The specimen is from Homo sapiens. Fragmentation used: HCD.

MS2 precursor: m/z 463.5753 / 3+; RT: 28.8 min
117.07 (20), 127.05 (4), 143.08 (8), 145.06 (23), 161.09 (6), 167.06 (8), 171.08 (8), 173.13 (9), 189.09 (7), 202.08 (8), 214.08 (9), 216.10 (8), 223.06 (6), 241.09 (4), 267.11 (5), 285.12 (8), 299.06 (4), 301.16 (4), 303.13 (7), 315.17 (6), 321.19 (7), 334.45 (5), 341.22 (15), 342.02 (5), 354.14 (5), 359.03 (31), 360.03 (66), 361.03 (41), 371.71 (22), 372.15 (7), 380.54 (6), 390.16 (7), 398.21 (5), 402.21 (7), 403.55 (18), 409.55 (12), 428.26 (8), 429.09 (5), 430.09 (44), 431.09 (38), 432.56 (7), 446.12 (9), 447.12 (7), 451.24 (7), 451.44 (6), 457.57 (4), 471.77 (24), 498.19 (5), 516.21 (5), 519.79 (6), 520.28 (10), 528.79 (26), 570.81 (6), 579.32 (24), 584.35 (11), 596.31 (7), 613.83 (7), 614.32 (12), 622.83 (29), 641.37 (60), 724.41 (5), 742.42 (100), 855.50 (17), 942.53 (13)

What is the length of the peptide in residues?
Residue count: 14.

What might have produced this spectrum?
GSSTNSLTGSRPPK
Assignment confidence: 99%
Alternative assignments: none in contention

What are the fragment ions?
341.22 -> y3, 584.35 -> y5, 641.37 -> y6, 321.19 -> y6²⁺, 742.42 -> y7, 371.71 -> y7²⁺, 855.50 -> y8, 428.26 -> y8²⁺, 942.53 -> y9, 471.77 -> y9²⁺, 528.79 -> y10²⁺, 579.32 -> y11²⁺, 622.83 -> y12²⁺, 145.06 -> b2, 724.41 -> y7-H2O, 519.79 -> y10-H2O²⁺, 520.28 -> y10-NH3²⁺, 570.81 -> y11-NH3²⁺, 613.83 -> y12-H2O²⁺, 614.32 -> y12-NH3²⁺, 127.05 -> b2-H2O, 214.08 -> b3-H2O, 516.21 -> b6-H2O, 117.07 -> a2, 457.57 -> prec-H2O³⁺, 161.09 -> int ST-CO, 171.08 -> int ST-H2O, 189.09 -> int ST, 202.08 -> int NS, 216.10 -> int TN, 285.12 -> int STN-H2O, 301.16 -> int GSR, 303.13 -> int STN, 315.17 -> int NSL, 390.16 -> int SSTN, 402.21 -> int TGSR

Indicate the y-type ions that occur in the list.
y3, y5, y6, y7, y8, y9, y10, y11 and y12.

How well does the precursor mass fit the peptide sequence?
Taking 463.5758 as the calculated m/z, the error equals -1.1 ppm.

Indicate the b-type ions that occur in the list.
b2.

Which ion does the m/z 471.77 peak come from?
m/z 471.77 is identified as y9²⁺, representing the last 9 residues (SLTGSRPPK), charge 2+.